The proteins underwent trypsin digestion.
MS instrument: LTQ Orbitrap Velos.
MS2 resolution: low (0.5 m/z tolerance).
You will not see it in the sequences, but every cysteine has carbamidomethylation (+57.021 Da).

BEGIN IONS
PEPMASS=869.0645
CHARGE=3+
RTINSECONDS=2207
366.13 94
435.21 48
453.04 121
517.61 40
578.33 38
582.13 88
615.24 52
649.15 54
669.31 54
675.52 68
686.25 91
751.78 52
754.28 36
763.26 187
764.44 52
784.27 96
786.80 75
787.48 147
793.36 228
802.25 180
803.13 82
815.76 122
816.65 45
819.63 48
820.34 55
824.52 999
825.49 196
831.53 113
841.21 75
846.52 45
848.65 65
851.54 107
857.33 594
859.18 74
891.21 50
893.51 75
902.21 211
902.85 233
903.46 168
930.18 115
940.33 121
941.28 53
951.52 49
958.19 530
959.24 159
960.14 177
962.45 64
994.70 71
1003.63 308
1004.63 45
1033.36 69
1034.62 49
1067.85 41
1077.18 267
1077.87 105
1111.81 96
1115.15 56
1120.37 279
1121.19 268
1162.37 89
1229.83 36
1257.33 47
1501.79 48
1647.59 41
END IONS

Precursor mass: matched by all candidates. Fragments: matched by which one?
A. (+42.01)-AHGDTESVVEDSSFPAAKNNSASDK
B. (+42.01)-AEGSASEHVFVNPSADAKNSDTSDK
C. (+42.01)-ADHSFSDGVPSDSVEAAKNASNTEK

C. Looking at matched b and y ions, we get 3 for A, 4 for B and 25 for C.

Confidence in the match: firm, 99%
Ion assignments:
366.13	b3
435.21	b4-H2O
453.04	b4
578.33	y5
582.13	b5-H2O or y11^2+
649.15	y6
763.26	y7
764.44	y7 iso1
784.27	b7-H2O
786.80	b15^2+
793.36	y23^3+
802.25	b7
803.13	b7 iso1
815.76	y16-NH3^2+ or y16-H2O^2+
824.52	y16^2+
831.53	y24^3+
841.21	b8-H2O
859.18	b8
891.21	y8
893.51	y18-H2O^2+
902.85	y18^2+
940.33	b9-H2O
941.28	b9-H2O iso1
958.19	b9
959.24	b9 iso1
960.14	y19^2+
962.45	y9
1003.63	y20^2+
1033.36	y10
1077.18	y21^2+
1115.15	b22^2+
1120.37	y22^2+
1162.37	y11
1229.83	b24^2+
1257.33	b12
1647.59	y16